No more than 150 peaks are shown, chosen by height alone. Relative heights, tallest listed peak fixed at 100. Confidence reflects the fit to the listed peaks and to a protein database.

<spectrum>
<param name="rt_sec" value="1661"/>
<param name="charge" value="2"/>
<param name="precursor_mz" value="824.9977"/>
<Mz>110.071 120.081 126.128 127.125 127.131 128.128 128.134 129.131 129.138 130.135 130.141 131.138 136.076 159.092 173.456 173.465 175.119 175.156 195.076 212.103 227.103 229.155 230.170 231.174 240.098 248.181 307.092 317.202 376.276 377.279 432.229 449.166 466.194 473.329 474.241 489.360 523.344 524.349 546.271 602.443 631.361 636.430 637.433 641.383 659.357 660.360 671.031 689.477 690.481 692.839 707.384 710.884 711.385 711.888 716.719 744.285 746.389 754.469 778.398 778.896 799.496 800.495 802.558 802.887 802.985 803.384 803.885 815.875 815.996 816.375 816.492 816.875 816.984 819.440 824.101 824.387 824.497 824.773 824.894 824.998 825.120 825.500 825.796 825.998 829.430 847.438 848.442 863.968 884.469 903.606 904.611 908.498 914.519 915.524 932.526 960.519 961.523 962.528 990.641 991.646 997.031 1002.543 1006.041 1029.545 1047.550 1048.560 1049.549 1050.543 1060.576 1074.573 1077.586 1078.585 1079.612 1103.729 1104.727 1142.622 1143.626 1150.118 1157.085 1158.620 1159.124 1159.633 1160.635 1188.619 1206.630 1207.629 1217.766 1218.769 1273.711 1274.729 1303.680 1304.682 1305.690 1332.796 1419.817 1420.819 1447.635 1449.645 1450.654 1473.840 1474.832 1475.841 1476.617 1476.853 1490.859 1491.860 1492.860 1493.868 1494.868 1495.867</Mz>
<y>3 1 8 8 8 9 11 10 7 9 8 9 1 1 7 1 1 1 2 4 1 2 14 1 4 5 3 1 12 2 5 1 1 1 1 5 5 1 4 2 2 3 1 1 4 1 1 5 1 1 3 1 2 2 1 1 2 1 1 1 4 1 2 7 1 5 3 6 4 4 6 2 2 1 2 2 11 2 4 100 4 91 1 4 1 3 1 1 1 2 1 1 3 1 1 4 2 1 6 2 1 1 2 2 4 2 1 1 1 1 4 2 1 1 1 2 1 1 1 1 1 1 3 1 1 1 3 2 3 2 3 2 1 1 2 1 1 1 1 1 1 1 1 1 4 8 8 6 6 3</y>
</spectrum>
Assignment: (tmt)-SDNISTISILK(tmt), probability 99%
Molecular formula: C67[13C]8H131N15[15N]2O23
Calculated monoisotopic mass: 1647.9813 Da
Error: -0.3 ppm
Matched intensity: 65%
Bonds covered: 10 of 10
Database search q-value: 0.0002
Protein: BBSome complex member BBS7 (BBS7, Q8IWZ6)
Residues: 567-577
Taxon: Homo sapiens
Stretches of unproven order: none
Fragment matches: tag reporter 126.128; tag reporter 127.125; tag reporter 127.131; tag reporter 128.128; tag reporter 128.134; tag reporter 129.131; tag reporter 129.138; tag reporter 130.135; tag reporter 130.141; tag reporter 131.138; cleaved tag 230.170; cleaved tag iso1 231.174; b1 317.202; y1 376.276; y1 iso1 377.279; b2 432.229; y2 489.360; b3 546.271; y3 602.443; a4 631.361; b4 659.357; b4 iso1 660.360; y4 689.477; y4 iso1 690.481; b5 746.389; y5 802.558; precursor-H2O(2+) 815.996; precursor-H2O(2+) iso1 816.492; a6 819.440; precursor(2+) 824.998; precursor(2+) iso1 825.500; precursor(2+) iso2 825.998; b6-H2O 829.430; b6 847.438; b6 iso1 848.442; y6 903.606; y6 iso1 904.611; a7 932.526; b7 960.519; b7 iso1 961.523; b7 iso2 962.528; y7 990.641; y7 iso1 991.646; b8-H2O 1029.545; b8 1047.550; b8 iso1 1048.560; y8 1103.729; y8 iso1 1104.727; b9-H2O 1142.622; b9-H2O iso1 1143.626; b9 1160.635; y9 1217.766; y9 iso1 1218.769; b10 1273.711; y10 1332.796

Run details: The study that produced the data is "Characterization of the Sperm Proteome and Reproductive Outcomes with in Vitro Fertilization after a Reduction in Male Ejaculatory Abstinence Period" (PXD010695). Organism(s): Homo sapiens. The study asks why semen from a short ejaculatory abstinence gives better sperm quality and IVF outcomes. Normal men gave a semen sample after 3–7 days of abstinence and a second one after 1–3 hours, and sperm proteomes and protein lysine modifications were compared between the two abstinence periods. Sample details: material: sperm from semen; clinical group: normal. Digest: trypsin. Instrument: Orbitrap Fusion (fragmentation by HCD).